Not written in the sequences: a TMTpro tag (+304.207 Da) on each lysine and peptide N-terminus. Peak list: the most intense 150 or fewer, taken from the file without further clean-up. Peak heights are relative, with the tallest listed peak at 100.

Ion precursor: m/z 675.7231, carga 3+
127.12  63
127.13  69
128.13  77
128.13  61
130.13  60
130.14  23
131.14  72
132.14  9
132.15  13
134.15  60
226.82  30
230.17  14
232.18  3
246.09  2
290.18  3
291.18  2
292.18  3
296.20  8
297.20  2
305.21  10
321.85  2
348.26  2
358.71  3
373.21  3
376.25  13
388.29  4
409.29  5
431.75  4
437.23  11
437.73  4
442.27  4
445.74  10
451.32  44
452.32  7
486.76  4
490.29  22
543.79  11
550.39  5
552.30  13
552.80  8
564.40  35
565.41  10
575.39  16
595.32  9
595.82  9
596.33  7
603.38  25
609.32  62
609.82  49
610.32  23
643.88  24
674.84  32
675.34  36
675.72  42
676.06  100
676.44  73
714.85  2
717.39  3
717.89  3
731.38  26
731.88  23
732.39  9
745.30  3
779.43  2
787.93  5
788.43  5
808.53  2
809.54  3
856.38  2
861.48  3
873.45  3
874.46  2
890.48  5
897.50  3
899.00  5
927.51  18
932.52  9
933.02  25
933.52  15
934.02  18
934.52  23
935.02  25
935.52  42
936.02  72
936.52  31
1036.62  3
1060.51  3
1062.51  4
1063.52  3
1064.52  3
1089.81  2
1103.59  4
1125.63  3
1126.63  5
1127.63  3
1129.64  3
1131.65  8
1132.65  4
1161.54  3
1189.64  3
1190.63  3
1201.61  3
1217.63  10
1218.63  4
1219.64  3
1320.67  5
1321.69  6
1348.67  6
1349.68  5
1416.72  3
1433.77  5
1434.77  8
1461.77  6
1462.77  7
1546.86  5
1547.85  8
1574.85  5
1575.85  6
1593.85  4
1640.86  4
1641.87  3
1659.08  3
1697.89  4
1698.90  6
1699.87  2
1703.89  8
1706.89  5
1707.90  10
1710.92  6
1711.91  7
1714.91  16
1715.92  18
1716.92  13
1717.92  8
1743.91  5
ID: HRYEVNNMLLK
Confidence: 0.99
Lower-ranked matches: n/a
Formula: C78[13C]14H151N21[15N]4O23S; Calculated mass: 2024.1486 Da; Backbone bonds with an ion: 8 of 10
Ions assigned: 451.32 y1 | 564.40 y2 | 808.53 y4 | 1036.62 y6 | 442.27 b1 | 890.48 b4 | 445.74 b4^2 | 1103.59 b6 | 552.30 b6^2 | 1217.63 b7 | 609.32 b7^2 | 1348.67 b8 | 1461.77 b9 | 731.38 b9^2 | 1574.85 b10 | 787.93 b10^2 | 291.18 b2-NH3^2 | 873.45 b4-NH3 | 437.23 b4-NH3^2 | 486.76 b5-NH3^2 | 543.79 b6-NH3^2 | 1189.64 a7 | 1433.77 a9 | 1546.86 a10 | 675.72 precursor^3 | 305.21 cleaved tag | 127.12 tag reporter | 127.13 tag reporter | 128.13 tag reporter | 128.13 tag reporter | 130.13 tag reporter | 130.14 tag reporter | 131.14 tag reporter | 132.14 tag reporter | 132.15 tag reporter | 134.15 tag reporter | 437.73 b4-NH3^2 isotope | 452.32 y1 isotope | 552.80 b6^2 isotope | 565.41 y2 isotope | 609.82 b7^2 isotope | 610.32 b7^2 2nd isotope | 676.06 precursor^3 isotope | 731.88 b9^2 isotope | 732.39 b9^2 2nd isotope | 788.43 b10^2 isotope | 874.46 b4-NH3 isotope | 1218.63 b7 isotope | 1219.64 b7 2nd isotope | 1349.68 b8 isotope | 1434.77 a9 isotope | 1462.77 b9 isotope | 1547.85 a10 isotope | 1575.85 b10 isotope

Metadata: Digestion enzyme: trypsin. Instrument | Orbitrap Fusion Lumos.